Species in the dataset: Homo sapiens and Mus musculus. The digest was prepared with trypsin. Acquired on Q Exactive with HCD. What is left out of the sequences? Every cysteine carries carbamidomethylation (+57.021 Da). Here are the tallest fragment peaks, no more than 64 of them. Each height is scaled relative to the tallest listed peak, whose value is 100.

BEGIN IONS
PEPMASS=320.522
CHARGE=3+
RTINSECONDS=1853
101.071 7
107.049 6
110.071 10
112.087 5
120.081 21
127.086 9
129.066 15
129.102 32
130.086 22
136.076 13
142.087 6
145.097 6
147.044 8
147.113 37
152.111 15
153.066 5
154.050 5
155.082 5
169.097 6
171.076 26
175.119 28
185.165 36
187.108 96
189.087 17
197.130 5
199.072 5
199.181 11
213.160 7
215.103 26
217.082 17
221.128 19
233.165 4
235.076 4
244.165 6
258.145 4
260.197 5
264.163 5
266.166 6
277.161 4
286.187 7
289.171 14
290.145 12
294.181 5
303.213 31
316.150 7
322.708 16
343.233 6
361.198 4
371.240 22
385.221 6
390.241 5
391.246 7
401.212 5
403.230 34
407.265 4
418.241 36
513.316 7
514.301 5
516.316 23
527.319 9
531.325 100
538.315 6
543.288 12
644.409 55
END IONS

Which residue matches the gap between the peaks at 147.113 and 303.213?
For a gap of 156.100, the match is arginine (R), with residue mass 156.101.

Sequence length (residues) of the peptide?
Number of residues: 8.

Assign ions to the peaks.
y_1+: 147.113
y_2+: 303.213
y_2++: 152.111
y_3+: 418.241
y_4+: 531.325
y_4++: 266.166
y_5+: 644.409
y_5++: 322.708
b_2+: 217.082
b_3+: 316.150
y_1-H2O+: 129.102
y_1-NH3+: 130.086
y_2-NH3+: 286.187
y_3-NH3+: 401.212
y_4-H2O+: 513.316
y_4-NH3+: 514.301
b_2-H2O+: 199.072
a_2+: 189.087
int. LDR: 385.221
Imm-R-NH3: 112.087

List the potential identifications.
TDVILDRK (high, 99%)

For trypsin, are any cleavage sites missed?
The count is 1, after R7.

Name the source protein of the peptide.
Normal mucosa of esophagus-specific gene 1 protein (NMES1, Q9C002, Homo sapiens), residues 38 to 45.

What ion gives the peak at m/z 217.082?
The ion observed at m/z 217.082 is b_2+. It represents the first 2 residues (TD), charge 1+.